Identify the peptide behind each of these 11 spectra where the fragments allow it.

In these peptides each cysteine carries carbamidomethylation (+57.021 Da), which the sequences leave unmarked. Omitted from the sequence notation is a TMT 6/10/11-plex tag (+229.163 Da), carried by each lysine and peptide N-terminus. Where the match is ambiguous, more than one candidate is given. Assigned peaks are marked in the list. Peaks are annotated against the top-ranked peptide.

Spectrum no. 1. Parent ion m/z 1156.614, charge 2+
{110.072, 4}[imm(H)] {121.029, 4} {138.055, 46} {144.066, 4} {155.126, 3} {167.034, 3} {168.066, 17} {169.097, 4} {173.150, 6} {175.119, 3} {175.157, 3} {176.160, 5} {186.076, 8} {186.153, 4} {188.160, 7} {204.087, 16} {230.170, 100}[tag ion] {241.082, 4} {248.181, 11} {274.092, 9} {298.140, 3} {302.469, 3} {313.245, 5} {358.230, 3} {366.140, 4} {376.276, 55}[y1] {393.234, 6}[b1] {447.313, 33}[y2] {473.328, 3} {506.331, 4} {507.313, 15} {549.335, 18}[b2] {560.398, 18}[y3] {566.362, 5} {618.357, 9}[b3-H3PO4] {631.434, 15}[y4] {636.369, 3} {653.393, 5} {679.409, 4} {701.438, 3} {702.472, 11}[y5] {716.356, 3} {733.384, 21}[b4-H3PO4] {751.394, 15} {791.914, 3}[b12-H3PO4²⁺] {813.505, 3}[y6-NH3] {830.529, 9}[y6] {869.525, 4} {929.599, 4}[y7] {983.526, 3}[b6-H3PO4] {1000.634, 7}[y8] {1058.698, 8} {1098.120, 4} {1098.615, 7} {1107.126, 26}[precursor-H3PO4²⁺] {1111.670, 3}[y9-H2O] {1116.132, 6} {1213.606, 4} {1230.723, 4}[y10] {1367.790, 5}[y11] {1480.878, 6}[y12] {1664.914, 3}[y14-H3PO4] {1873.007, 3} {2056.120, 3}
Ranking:
#1 YRS[+79.9663]DIHTEAVQAALAK isolated at M+1 (confident)
Mods: phosphorylation on S3
Bonds covered: 13 of 15
From protein: Disco-interacting protein 2 homolog B (DIP2B, Q9P265)
Precursor neutral mass: 2311.213 Da (M+1 peak)

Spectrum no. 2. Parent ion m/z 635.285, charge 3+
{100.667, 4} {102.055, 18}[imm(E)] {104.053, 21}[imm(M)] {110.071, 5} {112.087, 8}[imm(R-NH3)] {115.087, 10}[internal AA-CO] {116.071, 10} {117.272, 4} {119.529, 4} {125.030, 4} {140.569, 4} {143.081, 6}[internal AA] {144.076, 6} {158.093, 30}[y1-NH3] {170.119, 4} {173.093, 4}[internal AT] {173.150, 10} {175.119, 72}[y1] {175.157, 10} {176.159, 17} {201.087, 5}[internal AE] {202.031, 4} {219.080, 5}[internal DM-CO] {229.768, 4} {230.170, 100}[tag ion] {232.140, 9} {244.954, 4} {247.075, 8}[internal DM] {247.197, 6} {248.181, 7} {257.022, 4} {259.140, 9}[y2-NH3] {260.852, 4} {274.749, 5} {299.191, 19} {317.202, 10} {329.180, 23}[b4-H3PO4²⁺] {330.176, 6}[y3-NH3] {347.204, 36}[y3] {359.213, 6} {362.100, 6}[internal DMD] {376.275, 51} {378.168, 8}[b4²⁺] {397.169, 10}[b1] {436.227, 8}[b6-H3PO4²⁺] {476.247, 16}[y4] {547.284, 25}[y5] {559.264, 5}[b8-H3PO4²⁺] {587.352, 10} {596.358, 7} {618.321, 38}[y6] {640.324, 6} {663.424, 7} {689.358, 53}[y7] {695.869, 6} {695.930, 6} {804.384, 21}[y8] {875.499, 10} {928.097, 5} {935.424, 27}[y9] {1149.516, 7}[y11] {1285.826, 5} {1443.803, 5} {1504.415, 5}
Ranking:
#1 S[+79.9663]RSDVDMDAAAEATR (possible)
#2 SRS[+79.9663]DVDMDAAAEATR (possible)
From protein: Rho guanine nucleotide exchange factor 11 (ARHGEF11, O15085)
Precursor neutral mass: 1902.833 Da

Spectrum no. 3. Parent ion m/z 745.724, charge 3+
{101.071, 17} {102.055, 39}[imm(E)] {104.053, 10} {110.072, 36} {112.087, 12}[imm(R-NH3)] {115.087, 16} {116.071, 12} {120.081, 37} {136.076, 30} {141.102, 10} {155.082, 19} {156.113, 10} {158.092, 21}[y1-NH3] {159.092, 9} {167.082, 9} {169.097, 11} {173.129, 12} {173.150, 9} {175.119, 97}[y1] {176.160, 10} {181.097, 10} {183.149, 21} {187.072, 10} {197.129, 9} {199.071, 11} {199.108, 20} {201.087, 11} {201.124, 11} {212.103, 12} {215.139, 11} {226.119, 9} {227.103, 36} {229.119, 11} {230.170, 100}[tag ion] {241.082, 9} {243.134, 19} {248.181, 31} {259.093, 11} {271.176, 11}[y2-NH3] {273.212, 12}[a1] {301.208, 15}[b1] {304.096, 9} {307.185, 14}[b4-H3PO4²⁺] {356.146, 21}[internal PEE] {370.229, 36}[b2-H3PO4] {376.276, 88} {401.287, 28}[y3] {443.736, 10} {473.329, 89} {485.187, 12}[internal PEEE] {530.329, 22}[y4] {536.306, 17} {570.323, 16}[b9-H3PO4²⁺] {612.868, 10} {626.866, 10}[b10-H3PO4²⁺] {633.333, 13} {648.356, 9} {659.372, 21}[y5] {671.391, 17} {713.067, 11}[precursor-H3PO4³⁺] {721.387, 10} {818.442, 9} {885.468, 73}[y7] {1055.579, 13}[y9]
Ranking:
#1 AS[+79.9663]SRLENLGIPEEELLR (likely)
#2 ASS[+79.9663]RLENLGIPEEELLR (unlikely)
From protein: Protein Dr1 (DR1, Q01658)
Precursor neutral mass: 2234.150 Da

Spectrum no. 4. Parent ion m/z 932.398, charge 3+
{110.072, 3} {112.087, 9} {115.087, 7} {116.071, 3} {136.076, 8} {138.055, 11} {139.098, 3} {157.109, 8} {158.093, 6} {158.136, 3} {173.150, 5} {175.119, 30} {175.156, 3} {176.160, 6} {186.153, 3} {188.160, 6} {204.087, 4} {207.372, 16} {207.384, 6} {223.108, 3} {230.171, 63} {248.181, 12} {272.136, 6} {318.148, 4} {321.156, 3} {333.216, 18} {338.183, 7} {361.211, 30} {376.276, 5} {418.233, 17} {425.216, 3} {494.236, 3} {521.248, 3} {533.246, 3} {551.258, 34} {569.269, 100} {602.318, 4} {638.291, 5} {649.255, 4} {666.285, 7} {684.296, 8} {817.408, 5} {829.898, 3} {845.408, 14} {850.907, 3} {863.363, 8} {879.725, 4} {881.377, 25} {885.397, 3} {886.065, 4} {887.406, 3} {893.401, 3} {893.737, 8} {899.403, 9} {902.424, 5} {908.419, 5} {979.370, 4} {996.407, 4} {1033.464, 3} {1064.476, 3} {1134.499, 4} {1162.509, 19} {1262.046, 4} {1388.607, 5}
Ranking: no confident match
Precursor neutral mass: 2794.172 Da

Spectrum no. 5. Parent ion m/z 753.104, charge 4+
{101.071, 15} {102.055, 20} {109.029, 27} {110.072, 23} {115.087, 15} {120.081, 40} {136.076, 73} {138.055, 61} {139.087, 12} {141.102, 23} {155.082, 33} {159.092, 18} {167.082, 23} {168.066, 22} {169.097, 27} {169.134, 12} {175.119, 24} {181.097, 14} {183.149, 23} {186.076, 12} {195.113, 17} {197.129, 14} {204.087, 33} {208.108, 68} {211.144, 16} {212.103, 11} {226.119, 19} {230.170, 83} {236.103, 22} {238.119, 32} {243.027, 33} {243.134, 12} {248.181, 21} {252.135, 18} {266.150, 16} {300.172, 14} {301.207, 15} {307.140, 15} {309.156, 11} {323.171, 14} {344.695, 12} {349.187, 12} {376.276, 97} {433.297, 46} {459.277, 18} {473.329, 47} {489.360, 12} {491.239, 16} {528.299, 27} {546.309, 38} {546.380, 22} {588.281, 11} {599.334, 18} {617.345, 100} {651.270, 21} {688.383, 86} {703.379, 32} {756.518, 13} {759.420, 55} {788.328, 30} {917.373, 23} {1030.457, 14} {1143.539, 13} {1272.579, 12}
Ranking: no peptide assigned
Precursor neutral mass: 3008.387 Da

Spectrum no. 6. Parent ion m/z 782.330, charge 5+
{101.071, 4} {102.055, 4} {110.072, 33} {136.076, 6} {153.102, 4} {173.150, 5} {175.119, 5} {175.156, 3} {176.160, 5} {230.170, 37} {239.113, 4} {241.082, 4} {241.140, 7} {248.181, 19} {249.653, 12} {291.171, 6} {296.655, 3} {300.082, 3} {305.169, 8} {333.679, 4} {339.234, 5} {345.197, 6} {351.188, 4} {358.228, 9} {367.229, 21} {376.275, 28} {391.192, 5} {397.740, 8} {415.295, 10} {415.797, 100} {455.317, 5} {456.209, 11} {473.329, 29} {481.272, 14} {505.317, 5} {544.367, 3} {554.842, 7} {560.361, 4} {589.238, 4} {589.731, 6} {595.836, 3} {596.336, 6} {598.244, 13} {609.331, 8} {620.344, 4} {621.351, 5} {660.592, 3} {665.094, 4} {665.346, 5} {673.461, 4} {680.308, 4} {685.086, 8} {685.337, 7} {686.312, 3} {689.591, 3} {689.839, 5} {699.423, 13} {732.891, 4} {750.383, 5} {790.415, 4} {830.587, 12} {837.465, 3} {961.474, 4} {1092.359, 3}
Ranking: unassigned
Precursor neutral mass: 3906.614 Da

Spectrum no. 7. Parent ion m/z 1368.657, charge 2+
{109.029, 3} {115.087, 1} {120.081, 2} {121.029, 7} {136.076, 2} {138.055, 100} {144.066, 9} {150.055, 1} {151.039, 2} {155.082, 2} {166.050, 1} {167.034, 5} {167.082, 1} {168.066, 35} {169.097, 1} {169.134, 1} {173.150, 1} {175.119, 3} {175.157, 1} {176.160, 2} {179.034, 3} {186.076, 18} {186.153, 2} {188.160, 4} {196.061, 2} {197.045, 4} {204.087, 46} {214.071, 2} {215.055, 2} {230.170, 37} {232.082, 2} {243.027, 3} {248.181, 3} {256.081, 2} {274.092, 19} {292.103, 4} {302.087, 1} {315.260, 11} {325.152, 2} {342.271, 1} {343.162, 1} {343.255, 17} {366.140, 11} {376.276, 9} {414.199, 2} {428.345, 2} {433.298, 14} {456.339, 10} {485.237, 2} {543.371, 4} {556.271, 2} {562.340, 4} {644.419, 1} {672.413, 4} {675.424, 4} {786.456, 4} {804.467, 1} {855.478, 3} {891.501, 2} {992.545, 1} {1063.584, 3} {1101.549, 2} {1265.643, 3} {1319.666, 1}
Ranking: no confident match
Precursor neutral mass: 2735.299 Da

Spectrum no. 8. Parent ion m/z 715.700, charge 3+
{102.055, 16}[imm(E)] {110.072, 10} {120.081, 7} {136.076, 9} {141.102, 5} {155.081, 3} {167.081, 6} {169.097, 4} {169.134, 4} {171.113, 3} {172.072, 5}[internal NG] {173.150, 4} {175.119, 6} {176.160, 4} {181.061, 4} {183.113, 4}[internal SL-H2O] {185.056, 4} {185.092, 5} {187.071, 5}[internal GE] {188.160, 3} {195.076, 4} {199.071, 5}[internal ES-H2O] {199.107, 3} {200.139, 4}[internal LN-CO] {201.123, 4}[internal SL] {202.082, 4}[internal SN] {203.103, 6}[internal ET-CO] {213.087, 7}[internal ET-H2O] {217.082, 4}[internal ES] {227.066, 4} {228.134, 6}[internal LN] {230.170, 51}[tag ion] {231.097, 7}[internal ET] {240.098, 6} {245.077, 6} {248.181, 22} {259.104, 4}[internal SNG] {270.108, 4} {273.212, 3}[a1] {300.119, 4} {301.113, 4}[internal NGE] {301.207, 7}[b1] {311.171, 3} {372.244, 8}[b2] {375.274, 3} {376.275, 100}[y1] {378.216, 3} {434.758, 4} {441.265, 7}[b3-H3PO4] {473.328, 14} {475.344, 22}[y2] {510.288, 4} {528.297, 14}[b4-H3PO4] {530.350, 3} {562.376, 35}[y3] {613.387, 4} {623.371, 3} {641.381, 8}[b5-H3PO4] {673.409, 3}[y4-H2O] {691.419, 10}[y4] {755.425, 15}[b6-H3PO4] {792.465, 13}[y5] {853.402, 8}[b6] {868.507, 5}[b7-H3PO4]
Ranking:
#1 AAS[+79.9663]SLNLSNGETESVK (possible)
#2 AASS[+79.9663]LNLSNGETESVK (unlikely)
From protein: Mitogen-activated protein kinase kinase kinase kinase 4 (MAP4K4, O95819)
Precursor neutral mass: 2144.078 Da

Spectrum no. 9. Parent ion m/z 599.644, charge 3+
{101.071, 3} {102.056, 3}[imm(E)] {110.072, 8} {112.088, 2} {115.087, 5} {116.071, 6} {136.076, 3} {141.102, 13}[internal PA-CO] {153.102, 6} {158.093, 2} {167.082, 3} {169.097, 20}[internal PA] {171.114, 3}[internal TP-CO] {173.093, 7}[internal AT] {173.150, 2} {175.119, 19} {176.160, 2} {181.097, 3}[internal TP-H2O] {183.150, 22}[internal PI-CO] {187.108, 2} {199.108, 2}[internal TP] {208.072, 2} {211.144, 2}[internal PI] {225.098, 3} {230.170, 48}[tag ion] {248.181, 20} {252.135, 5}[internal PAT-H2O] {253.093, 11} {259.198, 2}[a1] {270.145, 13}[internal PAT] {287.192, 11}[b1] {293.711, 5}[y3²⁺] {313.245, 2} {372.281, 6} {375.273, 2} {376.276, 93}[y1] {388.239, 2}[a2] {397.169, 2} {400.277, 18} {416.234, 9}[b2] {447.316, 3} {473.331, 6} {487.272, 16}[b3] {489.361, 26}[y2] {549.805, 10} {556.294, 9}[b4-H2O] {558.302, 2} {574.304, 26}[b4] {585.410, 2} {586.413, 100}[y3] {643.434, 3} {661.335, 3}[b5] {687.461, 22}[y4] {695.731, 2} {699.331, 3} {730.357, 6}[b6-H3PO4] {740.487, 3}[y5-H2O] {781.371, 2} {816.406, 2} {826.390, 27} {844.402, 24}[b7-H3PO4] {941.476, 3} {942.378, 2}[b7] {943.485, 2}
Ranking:
#1 GEASSS[+79.9663]NPATPIK (probable)
#2 GEASS[+79.9663]SNPATPIK (unlikely)
Mods: phosphorylation on S6
Bonds covered: 10 of 12
From protein: Golgin subfamily A member 3 (GOLGA3, Q08378)
Precursor neutral mass: 1795.910 Da

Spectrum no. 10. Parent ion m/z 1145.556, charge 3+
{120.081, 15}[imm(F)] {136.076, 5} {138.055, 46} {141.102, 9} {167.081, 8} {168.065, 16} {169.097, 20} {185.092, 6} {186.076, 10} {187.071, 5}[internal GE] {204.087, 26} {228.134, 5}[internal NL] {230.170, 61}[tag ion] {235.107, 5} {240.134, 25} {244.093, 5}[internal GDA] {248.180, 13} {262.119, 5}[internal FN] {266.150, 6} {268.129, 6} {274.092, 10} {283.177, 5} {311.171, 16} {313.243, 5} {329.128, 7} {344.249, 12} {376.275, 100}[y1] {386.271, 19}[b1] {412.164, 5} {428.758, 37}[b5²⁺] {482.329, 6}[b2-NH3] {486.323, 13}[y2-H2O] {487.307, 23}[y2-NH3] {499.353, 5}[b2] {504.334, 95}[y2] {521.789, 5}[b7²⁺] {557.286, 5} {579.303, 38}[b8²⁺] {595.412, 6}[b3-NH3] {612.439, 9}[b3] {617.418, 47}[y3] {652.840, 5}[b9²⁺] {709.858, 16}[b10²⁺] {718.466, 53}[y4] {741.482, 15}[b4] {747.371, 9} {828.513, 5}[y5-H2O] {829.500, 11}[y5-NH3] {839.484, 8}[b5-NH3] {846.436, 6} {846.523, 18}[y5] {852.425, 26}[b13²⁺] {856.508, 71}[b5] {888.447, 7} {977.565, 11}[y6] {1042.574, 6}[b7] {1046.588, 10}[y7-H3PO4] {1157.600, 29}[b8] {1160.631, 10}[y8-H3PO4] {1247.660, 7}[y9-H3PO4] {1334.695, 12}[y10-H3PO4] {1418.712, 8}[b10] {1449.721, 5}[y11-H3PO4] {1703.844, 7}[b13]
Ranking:
#1 RLLEDGEDFNLGDALDSSNS[+79.9663]MQTIQK (probable)
#2 RLLEDGEDFNLGDALDSS[+79.9663]NSMQTIQK (unlikely)
Mods: phosphorylation on S20
Bonds covered: 16 of 25
From protein: Keratin, type I cytoskeletal 18 (KRT18, P05783)
Precursor neutral mass: 3433.646 Da

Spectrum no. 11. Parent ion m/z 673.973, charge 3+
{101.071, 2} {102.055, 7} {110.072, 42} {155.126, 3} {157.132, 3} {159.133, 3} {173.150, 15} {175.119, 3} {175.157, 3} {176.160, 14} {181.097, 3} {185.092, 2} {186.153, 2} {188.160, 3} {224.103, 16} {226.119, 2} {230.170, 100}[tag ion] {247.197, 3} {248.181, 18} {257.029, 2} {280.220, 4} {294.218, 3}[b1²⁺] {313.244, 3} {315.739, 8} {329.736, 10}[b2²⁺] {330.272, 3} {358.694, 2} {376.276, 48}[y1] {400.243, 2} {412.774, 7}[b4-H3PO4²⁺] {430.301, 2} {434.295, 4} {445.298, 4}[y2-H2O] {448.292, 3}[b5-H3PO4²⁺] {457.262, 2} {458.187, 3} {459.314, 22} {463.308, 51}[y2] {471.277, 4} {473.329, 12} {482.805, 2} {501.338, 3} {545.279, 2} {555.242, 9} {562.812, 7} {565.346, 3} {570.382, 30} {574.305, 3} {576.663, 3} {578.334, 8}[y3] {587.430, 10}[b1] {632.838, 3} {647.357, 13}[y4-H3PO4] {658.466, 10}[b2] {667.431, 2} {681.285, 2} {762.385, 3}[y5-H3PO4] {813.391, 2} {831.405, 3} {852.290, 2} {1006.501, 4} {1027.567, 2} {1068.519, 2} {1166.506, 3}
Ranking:
#1 KAPS[+79.9663]AS[+79.9663]DS[+79.9663]DSK (confident)
Mods: phosphorylation on S4, phosphorylation on S6 and phosphorylation on S8
Bonds covered: 5 of 10
From protein: Hepatoma-derived growth factor-related protein 2 (HDGFL2, Q7Z4V5)
Precursor neutral mass: 2018.897 Da

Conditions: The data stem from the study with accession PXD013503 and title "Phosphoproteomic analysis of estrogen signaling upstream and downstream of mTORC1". Sample organism: Homo sapiens. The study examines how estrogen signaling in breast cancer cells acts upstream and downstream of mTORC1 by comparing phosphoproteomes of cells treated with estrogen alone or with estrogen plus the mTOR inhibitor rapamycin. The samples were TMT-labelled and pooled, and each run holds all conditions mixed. The instrument was Q Exactive.